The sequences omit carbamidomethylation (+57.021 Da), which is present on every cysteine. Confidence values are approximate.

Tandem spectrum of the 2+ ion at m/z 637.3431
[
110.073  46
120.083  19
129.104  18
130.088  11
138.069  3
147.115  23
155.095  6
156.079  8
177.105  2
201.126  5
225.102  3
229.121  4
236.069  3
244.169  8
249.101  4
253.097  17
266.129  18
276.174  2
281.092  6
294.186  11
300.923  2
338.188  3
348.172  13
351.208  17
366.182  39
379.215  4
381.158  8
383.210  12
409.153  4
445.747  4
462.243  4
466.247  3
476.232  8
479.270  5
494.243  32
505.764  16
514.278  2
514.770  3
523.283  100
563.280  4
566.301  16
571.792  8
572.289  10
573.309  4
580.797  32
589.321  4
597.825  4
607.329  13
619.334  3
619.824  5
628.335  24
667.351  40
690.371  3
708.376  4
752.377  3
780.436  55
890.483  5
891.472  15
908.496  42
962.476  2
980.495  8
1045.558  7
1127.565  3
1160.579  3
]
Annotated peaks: 147.115: y1 | 294.186: y2 | 351.208: y3 | 479.270: y4 | 566.301: y5 | 667.351: y6 | 780.436: y7 | 908.496: y8 | 1045.558: y9 | 523.283: y9++ | 1160.579: y10 | 580.797: y10++ | 229.121: b2 | 366.182: b3 | 494.243: b4 | 607.329: b5 | 708.376: b6 | 980.495: b9 | 1127.565: b10 | 129.104: y1-H2O | 130.088: y1-NH3 | 276.174: y2-H2O | 462.243: y4-NH3 | 890.483: y8-H2O | 891.472: y8-NH3 | 445.747: y8-H2O++ | 514.278: y9-H2O++ | 514.770: y9-NH3++ | 571.792: y10-H2O++ | 572.289: y10-NH3++ | 348.172: b3-H2O | 476.232: b4-H2O | 589.321: b5-H2O | 690.371: b6-H2O | 962.476: b9-H2O | 201.126: a2 | 338.188: a3 | 466.247: a4 | 628.335: p-H2O++ | 225.102: int. DH-CO | 253.097: int. DH | 266.129: int. HQ | 379.215: int. HQI | 381.158: int. DHQ | 110.073: immonium H | 120.083: immonium F
Top candidate: IDHQITSQGFK
Confidence in the match: 99%
Not ruled out: none
Elemental formula: C56H88N16O18 | Monoisotopic mass: 1272.6463 Da | Intensity explained: 88% | Cleavages seen: 10 of 10 | Source protein: Protein DltD (dltD, A0A291KH91) | Taxon: Brochothrix thermosphacta | Observed mass: 1272.672 Da

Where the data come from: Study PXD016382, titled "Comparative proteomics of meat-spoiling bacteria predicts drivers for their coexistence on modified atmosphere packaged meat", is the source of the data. Protease for the digest: trypsin. Instrument = Q Exactive HF-X; fragmentation = HCD.